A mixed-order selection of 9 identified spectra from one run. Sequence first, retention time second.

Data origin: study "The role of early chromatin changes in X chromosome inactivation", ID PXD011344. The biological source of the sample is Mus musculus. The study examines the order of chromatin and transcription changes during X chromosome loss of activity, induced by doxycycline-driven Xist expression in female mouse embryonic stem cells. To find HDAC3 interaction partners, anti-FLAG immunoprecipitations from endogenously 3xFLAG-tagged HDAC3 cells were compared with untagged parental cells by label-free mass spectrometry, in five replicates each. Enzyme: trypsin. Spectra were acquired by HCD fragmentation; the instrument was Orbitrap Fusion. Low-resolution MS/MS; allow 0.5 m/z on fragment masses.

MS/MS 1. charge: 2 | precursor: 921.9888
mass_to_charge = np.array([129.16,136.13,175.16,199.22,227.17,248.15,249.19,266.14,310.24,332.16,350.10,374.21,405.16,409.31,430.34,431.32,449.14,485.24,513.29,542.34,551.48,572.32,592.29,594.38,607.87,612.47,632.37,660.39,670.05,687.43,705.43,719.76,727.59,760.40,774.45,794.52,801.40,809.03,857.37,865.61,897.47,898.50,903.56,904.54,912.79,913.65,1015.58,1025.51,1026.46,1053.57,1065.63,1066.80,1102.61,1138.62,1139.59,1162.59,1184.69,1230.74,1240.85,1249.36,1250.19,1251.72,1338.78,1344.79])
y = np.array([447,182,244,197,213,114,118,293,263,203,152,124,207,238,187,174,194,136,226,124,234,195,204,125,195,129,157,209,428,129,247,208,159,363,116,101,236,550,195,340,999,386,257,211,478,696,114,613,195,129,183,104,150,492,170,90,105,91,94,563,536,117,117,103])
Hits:
  ILYDSLLKHQEEQAR (0.99)
Fragment annotation: 897.47 = y7, 1025.51 = y8, 809.03 = y13^2, 1138.62 = y9, 912.79 = prec-H2O^2, 670.05 = y11^2, 898.50 = y7 13C, 760.40 = y6, 865.61 = y14^2, 705.43 = b6, 175.16 = y1, 513.29 = y8^2, 227.17 = b2, 592.29 = b5, 199.22 = a2, 1026.46 = y8 13C, 449.14 = y7^2, 1065.63 = b9-H2O, 136.13 = imm. Y, 1139.59 = y9 13C, 727.59 = y12^2, 632.37 = y5, 485.24 = y4-H2O, 687.43 = b6-H2O, 374.21 = y3, 542.34 = b9^2, 1338.78 = y11, 1251.72 = y10, 1066.80 = b9-H2O 13C
RT: 33.7 min

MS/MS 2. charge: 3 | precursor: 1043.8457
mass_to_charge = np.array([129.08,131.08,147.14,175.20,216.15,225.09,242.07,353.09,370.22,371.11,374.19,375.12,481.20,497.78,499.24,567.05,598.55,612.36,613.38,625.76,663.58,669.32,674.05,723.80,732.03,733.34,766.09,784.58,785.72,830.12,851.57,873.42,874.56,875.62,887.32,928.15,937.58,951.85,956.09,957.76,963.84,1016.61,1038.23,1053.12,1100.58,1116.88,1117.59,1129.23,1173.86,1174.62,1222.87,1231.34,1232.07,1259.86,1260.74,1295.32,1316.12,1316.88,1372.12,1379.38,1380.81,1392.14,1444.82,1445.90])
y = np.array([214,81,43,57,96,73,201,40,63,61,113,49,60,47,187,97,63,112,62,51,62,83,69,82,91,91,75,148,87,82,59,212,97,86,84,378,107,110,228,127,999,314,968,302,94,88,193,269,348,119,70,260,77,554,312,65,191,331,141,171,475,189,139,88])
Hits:
  LQKELGDIQGHSRPVNEEPEPSEADAAGR (0.99)
Fragment annotation: 963.84 = y27^3, 1038.23 = prec-H2O^3, 1259.86 = y24^2, 1380.81 = y26^2, 1173.86 = y22^2, 1053.12 = y20^2, 1129.23 = b20^2, 1231.34 = y23^2, 956.09 = y18^2, 873.42 = y9, 242.07 = b2, 1316.12 = y25^2, 499.24 = b4, 784.58 = b7, 1444.82 = y27^2 or b13-H2O, 374.19 = y4, 612.36 = b5, 951.85 = b17^2, 874.56 = y9 13C, 732.03 = b13^2, 1116.88 = y21^2, 785.72 = b7 13C, 887.32 = b16^2, 669.32 = b6, 830.12 = b15^2, 225.09 = b2-NH3, 370.22 = b3, 481.20 = b4-H2O, 175.20 = y1, 353.09 = b3-NH3
RT: 19.3 min

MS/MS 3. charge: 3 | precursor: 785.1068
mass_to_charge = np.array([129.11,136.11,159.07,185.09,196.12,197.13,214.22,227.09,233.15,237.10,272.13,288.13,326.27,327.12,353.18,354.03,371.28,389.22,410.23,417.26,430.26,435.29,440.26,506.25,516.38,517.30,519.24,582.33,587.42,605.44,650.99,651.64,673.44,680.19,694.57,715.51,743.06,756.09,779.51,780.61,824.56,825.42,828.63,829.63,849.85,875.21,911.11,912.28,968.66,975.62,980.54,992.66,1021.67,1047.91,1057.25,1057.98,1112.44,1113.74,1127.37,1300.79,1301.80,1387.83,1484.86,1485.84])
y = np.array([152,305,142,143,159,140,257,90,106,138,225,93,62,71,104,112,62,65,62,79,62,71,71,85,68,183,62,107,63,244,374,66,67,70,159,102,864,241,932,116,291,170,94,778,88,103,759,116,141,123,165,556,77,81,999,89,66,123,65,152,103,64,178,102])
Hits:
  SAIFSVTYPSPDIFLVVKLEK (0.99)
Fragment annotation: 743.06 = y13^2, 650.99 = y11^2, 136.11 = imm. Y, 824.56 = y14^2, 605.44 = b6, 756.09 = y20^3, 272.13 = b3, 517.30 = y4, 1484.86 = y13, 694.57 = y12^2, 1300.79 = y11, 129.11 = y1-H2O, 159.07 = b2, 975.62 = y8, 875.21 = y15^2, 1301.80 = y11 13C, 715.51 = y6, 1485.84 = y13 13C, 828.63 = y7, 506.25 = b5, 435.29 = b8^2, 389.22 = y3, 1387.83 = y12, 587.42 = b6-H2O, 371.28 = y3-H2O
RT: 103.1 min

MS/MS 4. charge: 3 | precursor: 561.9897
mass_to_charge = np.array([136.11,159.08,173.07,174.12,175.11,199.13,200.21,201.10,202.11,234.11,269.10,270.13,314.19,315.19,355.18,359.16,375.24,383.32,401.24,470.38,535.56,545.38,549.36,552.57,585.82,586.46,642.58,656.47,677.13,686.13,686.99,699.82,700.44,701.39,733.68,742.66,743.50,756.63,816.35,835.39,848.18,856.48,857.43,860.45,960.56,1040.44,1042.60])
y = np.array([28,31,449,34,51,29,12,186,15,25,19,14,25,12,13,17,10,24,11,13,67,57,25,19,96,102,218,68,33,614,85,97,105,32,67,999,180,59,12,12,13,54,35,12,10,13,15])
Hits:
  SILSLTGRPTPLSWR (0.99)
Fragment annotation: 742.66 = y13^2, 686.13 = y12^2, 173.07 = a2, 642.58 = y11^2, 201.10 = b2, 585.82 = y10^2, 535.56 = y9^2, 856.48 = y7, 175.11 = y1, 857.43 = y7 13C, 159.08 = imm. W, 314.19 = b3, 383.32 = b4-H2O
RT: 62.8 min

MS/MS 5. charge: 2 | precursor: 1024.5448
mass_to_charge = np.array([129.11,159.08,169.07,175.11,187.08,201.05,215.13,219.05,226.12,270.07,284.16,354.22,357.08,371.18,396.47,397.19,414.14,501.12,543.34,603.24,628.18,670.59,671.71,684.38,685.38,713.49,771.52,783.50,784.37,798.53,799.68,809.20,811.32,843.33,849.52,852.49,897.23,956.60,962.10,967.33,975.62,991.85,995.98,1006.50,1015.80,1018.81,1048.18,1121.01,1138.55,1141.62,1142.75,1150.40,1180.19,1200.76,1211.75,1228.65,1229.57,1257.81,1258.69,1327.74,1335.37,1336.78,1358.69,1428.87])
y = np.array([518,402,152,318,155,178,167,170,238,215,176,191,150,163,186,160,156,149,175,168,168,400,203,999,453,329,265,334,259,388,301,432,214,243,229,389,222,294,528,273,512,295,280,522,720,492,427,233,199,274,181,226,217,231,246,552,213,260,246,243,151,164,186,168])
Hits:
  GSSSLGMTVSANKDGLGVIVR (0.99)
Fragment annotation: 1015.80 = prec-H2O^2, 1228.65 = y12, 809.20 = y16^2, 713.49 = y7, 175.11 = y1, 956.60 = y9, 995.98 = y20^2, 1141.62 = y11, 1211.75 = y12-NH3, 1327.74 = y13, 1229.57 = y12 13C, 1142.75 = y11 13C, 543.34 = y5, 1428.87 = y14, 603.24 = b7-NH3, 414.14 = b5-H2O
RT: 52.5 min

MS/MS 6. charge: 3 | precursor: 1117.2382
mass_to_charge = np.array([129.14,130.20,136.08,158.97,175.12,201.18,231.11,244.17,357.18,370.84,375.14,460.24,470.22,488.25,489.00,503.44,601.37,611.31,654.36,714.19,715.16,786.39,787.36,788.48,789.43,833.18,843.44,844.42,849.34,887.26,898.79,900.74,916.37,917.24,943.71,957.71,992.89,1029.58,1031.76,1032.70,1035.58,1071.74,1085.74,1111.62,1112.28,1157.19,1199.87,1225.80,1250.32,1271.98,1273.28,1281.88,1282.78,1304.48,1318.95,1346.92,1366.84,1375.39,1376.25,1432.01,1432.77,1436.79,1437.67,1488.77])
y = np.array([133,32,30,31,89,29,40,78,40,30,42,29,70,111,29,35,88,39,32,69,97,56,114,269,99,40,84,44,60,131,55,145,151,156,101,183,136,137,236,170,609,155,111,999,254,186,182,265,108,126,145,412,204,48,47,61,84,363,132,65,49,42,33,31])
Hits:
  MDKLLGELHNLRDQHLNNSSFVPSTSLQR (0.99)
Fragment annotation: 1111.62 = prec-H2O^3, 1035.58 = y27^3, 1281.88 = b22^2, 1375.39 = y24^2, 788.48 = y7, 1225.80 = y21^2, 1157.19 = y20^2, 957.71 = b16^2, 917.24 = y24^3, 1071.74 = b18^2, 916.37 = b24^3, 900.74 = b15^2 or b8, 992.89 = y26^3, 887.26 = y8 or b23^3, 787.36 = b7, 488.25 = b4, 789.43 = y7 13C, 175.12 = y1, 601.37 = b5, 470.22 = b4-H2O, 1432.01 = y25^2, 1346.92 = y23^2, 1436.79 = y13, 375.14 = b3, 357.18 = b3-H2O, 503.44 = y4, 1437.67 = y13 13C, 1488.77 = y26^2, 460.24 = a4
RT: 55.0 min

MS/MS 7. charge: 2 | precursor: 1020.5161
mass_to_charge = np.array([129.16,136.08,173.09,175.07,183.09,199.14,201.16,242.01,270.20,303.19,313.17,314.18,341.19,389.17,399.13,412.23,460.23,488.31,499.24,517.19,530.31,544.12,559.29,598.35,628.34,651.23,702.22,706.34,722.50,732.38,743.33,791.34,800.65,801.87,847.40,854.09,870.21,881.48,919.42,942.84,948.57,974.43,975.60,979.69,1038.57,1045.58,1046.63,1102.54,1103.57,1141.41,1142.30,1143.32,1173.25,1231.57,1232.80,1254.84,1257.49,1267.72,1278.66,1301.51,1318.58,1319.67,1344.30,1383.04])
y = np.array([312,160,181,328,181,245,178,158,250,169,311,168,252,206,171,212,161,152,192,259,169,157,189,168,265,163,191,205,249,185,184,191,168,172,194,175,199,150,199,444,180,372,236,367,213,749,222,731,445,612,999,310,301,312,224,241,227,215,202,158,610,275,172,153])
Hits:
  VVAAAFYSEGPTGSCALLQR (0.99)
Fragment annotation: 1045.58 = y10, 1102.54 = y11, 1318.58 = y13, 1103.57 = y11 13C, 175.07 = y1, 1231.57 = y12, 313.17 = a4, 1319.67 = y13 13C, 341.19 = b4, 270.20 = b3, 722.50 = b7, 199.14 = b2, 1046.63 = y10 13C, 412.23 = b5, 847.40 = y8, 791.34 = b8-H2O, 559.29 = b6, 948.57 = y9, 399.13 = y3-NH3, 303.19 = y2, 136.08 = imm. Y
RT: 72.1 min

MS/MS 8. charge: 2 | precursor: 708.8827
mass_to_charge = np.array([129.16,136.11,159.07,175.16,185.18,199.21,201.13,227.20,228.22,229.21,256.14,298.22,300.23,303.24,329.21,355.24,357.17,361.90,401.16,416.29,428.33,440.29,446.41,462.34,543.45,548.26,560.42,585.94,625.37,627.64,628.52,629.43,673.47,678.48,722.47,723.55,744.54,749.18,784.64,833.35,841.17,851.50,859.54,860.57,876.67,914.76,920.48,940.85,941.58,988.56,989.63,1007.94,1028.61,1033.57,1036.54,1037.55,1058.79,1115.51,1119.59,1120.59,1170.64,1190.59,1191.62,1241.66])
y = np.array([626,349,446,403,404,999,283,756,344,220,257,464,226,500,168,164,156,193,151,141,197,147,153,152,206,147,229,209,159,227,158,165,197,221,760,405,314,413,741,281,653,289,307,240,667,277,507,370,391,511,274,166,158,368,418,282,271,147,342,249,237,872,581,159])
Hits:
  ILAMEDALNWIK (0.99)
Fragment annotation: 199.21 = a2, 1190.59 = y10, 227.20 = b2, 129.16 = y1-H2O, 1191.62 = y10 13C, 988.56 = y8, 298.22 = b3, 159.07 = imm. W, 1119.59 = y9, 744.54 = y6, 859.54 = y7, 989.63 = y8 13C, 1120.59 = y9 13C, 560.42 = y4 or y9^2, 428.33 = y3-H2O, 673.47 = y5, 446.41 = y3
RT: 93.9 min

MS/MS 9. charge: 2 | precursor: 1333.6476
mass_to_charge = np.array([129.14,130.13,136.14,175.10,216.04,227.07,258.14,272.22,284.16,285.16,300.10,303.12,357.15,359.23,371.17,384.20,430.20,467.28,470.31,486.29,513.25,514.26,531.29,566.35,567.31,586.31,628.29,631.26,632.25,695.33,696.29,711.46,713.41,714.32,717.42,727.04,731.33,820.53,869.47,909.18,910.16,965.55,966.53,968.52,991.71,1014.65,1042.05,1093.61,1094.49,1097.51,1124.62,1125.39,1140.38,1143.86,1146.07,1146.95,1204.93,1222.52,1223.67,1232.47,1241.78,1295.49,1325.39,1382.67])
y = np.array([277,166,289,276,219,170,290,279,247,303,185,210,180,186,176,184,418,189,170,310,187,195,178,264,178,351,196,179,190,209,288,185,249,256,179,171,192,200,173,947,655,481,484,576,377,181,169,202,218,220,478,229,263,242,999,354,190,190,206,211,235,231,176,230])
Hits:
  TNSVESLPELLTSDSEGSYAGVASPR (0.99)
Fragment annotation: 968.52 = y19^2, 430.20 = y4, 586.31 = y6, 285.16 = b3-H2O, 136.14 = imm. Y, 272.22 = y2, 175.10 = y1, 714.32 = b7-NH3, 713.41 = b7-H2O, 1295.49 = y13, 1382.67 = y14, 216.04 = b2, 303.12 = b3, 1093.61 = y11, 820.53 = y8, 514.26 = b5-NH3, 731.33 = b7, 513.25 = b5-H2O, 359.23 = y3, 384.20 = b4-H2O, 531.29 = b5
RT: 83.6 min